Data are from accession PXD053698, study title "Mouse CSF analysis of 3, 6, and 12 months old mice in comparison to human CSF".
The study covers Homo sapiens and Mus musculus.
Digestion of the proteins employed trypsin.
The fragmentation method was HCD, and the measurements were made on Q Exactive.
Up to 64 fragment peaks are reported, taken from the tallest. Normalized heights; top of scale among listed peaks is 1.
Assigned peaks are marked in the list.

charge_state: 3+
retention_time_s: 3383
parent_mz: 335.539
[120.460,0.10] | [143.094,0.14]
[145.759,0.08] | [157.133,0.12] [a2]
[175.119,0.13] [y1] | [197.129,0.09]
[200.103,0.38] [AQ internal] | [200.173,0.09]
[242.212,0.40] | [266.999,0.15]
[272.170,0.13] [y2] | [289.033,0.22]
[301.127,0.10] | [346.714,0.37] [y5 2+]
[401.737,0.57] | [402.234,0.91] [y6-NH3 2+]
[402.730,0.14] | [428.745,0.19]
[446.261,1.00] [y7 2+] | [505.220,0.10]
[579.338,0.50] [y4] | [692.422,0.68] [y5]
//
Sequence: LAQIH(cam)IPR
How sure: moderate
Observed mass: 1003.595 Da